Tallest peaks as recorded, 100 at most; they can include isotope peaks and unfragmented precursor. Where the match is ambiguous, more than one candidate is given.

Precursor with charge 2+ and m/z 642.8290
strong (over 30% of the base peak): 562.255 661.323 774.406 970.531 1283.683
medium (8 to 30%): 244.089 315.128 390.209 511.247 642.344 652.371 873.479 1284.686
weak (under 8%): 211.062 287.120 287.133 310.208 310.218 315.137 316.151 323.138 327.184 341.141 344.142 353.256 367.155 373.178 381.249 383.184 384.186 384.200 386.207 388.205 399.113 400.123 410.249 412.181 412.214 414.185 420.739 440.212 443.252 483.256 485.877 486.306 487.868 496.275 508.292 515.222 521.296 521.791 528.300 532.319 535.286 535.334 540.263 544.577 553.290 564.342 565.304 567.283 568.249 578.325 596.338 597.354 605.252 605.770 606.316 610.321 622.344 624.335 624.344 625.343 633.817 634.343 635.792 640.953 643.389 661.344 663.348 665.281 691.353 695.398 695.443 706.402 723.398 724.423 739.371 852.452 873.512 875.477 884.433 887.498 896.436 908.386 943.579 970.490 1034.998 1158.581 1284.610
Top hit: AGDAPVLVGDNTR
Confidence in the match: 99%
Lower-ranked matches: none found
Modified residues: none | Precursor mass error: -2.7 ppm | Share of listed intensity explained: 60% | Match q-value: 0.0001 | Protein match: UDP-glucose 4-epimerase (CCNA_02466, A0A0H3CAI7) | Position in protein: 283-295 | Organism: Caulobacter vibrioides | Neutral mass: 1283.643 Da
Marked peaks: 970.531 -> y(9); 661.323 -> y(6); 562.255 -> y(5); 774.406 -> y(7); 873.479 -> y(8); 244.089 -> b(3); 511.247 -> b(6); 315.128 -> b(4); 390.209 -> y(3); 723.398 -> b(8); 624.335 -> b(7); 625.343 -> b(7) iso1; 412.181 -> b(5); 310.208 -> int PVL; 381.249 -> int APVL; 384.186 -> a(5); 483.256 -> a(6); 596.338 -> a(7); 633.817 -> precursor-H2O 2+; 341.141 -> int GDAP; 521.296 -> y(10) 2+; 606.316 -> b(7)-H2O; 373.178 -> y(3)-NH3; 287.133 -> a(4)

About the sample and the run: The sample material stems from Caulobacter vibrioides NA1000. Conditions of this sample: strain: NA1000; medium: PYE. The sample was digested using trypsin. Measurements were performed with timsTOF Pro as the instrument.